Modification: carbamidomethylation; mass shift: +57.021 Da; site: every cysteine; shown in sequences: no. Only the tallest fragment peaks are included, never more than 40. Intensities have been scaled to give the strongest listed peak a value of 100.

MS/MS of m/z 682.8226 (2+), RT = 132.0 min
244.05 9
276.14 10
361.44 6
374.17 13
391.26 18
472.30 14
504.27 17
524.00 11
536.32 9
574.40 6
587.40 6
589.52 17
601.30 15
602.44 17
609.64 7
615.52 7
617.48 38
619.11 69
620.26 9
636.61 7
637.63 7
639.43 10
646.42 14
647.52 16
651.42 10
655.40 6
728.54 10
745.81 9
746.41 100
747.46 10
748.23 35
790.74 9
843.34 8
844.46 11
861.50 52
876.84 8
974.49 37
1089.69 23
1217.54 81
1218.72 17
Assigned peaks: 746.41 b6 | 1217.54 y10 | 619.11 y5 | 861.50 y7 | 617.48 b5 | 974.49 y8 | 748.23 y6 | 1089.69 b9 | 391.26 y3 or b3 | 1218.72 y10 M+1 | 504.27 y4 or b4 | 601.30 y5-H2O | 374.17 y3-NH3 or b3-NH3 | 728.54 b6-H2O | 747.46 b6 M+1 | 276.14 y2 | 620.26 y5 M+1
Potential peptides:
1) FGWLLEDLDQE: high
PTMs: none | Chemical formula: C63H89N13O21 | Calculated monoisotopic mass: 1363.6296 Da | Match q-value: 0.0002 | Protein: Suppressor of glycerol defect protein 1 (sgd1, O13971) | Residues: 141-151 | Organism: Schizosaccharomyces pombe | Measured neutral mass: 1363.631 Da | Stretches of unproven order: G2-W3, D7-D9, Q10-E11

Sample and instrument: Species: Schizosaccharomyces pombe OY26. The sample: strain: oy26; material: whole cell lysate; extract: in-gel digest with GluC. Proteolytic enzyme: Glu-C. Peptides were fragmented with CID and the spectra were recorded on LTQ Orbitrap Elite. Fragment tolerance: 0.5 m/z.